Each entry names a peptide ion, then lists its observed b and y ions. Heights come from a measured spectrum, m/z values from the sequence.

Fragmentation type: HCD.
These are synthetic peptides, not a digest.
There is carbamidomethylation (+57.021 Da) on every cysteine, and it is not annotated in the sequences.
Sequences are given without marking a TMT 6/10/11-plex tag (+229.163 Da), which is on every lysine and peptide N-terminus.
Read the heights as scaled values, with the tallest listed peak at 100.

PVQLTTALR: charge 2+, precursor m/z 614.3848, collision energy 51
175.119   100 (y1) / 288.203   12 (y2) / 327.223   5 (b1) / 359.240   4 (y3) / 426.291   65 (b2) / 460.288   7 (y4) / 554.350   87 (b3) / 561.336   5 (y5) / 667.434   20 (b4) / 674.420   5 (y6)
768.482   11 (b5) / 802.478   3 (y7) / 869.529   3 (b6) / 901.547   3 (y8)

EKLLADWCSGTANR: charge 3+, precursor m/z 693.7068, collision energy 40
175.119   30 (y1) / 289.162   3 (y2) / 358.739   19 (b2^2+) / 359.213   12 (b1) / 360.199   5 (y3) / 415.281   34 (b3^2+) / 461.247   4 (y4) / 471.823   29 (b4^2+) / 507.342   13 (b5^2+) / 518.268   11 (y5)
564.855   100 (b6^2+) / 605.300   21 (y6) / 657.895   11 (b7^2+) / 716.471   5 (b2) / 737.910   8 (b8^2+) / 765.331   20 (y7) / 781.426   4 (b9^2+) / 809.937   6 (b10^2+) / 829.555   5 (b3) / 860.954   9 (y13^2+)
942.639   4 (b4) / 951.410   63 (y8) / 953.001   6 (b13^2+) / 1013.676   3 (b5) / 1066.437   14 (y9) / 1128.703   11 (b6) / 1137.474   18 (y10) / 1250.558   11 (y11) / 1363.642   4 (y12)

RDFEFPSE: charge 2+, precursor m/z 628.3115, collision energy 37
148.060   10 (y1) / 235.092   32 (y2) / 332.145   68 (y3) / 386.271   10 (b1) / 389.208   92 (b4^2+) / 462.742   40 (b5^2+) / 479.214   9 (y4) / 501.298   20 (b2) / 511.269   33 (b6^2+) / 648.367   12 (b3)
777.409   100 (b4) / 924.478   46 (b5) / 1108.562   2 (b7)

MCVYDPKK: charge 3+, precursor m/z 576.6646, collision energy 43
361.211   17 (b1) / 367.270   2 (y2^2+) / 376.276   26 (y1) / 415.797   100 (y3^2+) / 521.241   20 (b2) / 554.842   1 (y5^2+) / 604.376   1 (y6^2+) / 620.310   9 (b3) / 684.391   2 (y7^2+) / 783.373   4 (b4)
830.586   6 (y3) / 898.400   24 (b5)

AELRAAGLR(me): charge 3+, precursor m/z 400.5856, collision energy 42
189.135   100 (y1) / 301.207   41 (b1) / 302.219   9 (y2) / 329.211   5 (y6^2+) / 350.221   11 (b4^2+) / 359.240   19 (y3) / 385.753   24 (y7^2+) / 430.250   77 (b2) / 449.769   10 (b7^2+) / 450.275   6 (y8^2+)
501.314   45 (y5) / 543.334   15 (b3)

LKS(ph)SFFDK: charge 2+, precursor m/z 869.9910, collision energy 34
343.254   14 (b1) / 376.276   100 (y1) / 491.303   10 (y2) / 638.371   9 (y3) / 682.357   5 (b7^2+) / 698.868   2 (y7^2+) / 700.512   18 (b2) / 785.440   7 (y4) / 872.472   19 (y5) / 1363.706   8 (b7)

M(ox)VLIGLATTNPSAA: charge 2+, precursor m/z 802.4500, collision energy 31
161.092   5 (y2) / 248.124   9 (y3) / 345.177   100 (y4) / 377.206   5 (b1) / 459.220   5 (y5) / 476.274   5 (b2) / 589.358   18 (b3) / 702.442   36 (b4) / 759.464   45 (b5) / 872.548   59 (b6)
943.585   45 (b7) / 1044.632   23 (b8) / 1145.680   14 (b9) / 1259.723   55 (b10)

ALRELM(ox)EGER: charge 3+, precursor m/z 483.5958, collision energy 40
175.119   100 (y1) / 285.700   32 (b3^2+) / 301.207   27 (b1) / 304.162   3 (y2) / 350.221   20 (b4^2+) / 361.183   56 (y3) / 406.763   13 (b5^2+) / 414.291   28 (b2) / 480.281   6 (b6^2+) / 490.226   32 (y4)
544.802   3 (b7^2+) / 637.261   5 (y5) / 637.834   4 (b9^2+) / 750.345   1 (y6)

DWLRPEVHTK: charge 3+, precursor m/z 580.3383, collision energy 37
307.695   24 (y3^2+) / 345.197   70 (b1) / 357.229   5 (y4^2+) / 376.276   87 (y1) / 400.734   41 (b4^2+) / 449.261   5 (b5^2+) / 470.277   15 (y6^2+) / 477.323   100 (y2) / 513.782   38 (b6^2+) / 531.276   38 (b2)
563.316   9 (b7^2+) / 604.869   8 (y8^2+) / 614.382   56 (y3) / 631.846   21 (b8^2+) / 644.361   35 (b3) / 682.370   11 (b9^2+) / 697.909   78 (y9^2+) / 713.451   29 (y4) / 800.462   12 (b4) / 939.546   50 (y6)
1026.557   15 (b6) / 1125.625   4 (b7) / 1262.684   7 (b8)